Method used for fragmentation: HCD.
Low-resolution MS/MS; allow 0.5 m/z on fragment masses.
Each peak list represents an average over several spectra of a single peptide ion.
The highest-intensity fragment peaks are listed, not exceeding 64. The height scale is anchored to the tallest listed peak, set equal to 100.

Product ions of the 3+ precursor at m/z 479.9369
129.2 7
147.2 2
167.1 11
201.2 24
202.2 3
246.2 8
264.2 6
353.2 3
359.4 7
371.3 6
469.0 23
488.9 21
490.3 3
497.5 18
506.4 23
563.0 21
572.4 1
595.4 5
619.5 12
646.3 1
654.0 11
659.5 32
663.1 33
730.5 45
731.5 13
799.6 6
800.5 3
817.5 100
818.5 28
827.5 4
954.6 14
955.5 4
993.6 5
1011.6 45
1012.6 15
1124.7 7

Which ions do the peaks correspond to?
246.2 y2; 359.4 y3; 659.5 y6; 730.5 y7; 817.5 y8; 954.6 y9; 1011.6 y10; 506.4 y10++; 1124.7 y11; 563.0 y11++; 619.5 y12++; 663.1 y13++; 201.2 b2; 799.6 y8-H2O; 469.0 y9-H2O++; 993.6 y10-H2O; 497.5 y10-H2O++; 654.0 y13-H2O++; 731.5 y7 iso1; 818.5 y8 iso1; 955.5 y9 iso1; 1012.6 y10 iso1

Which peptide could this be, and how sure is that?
{"ISLIGHSAGGWLAR": "near certain"}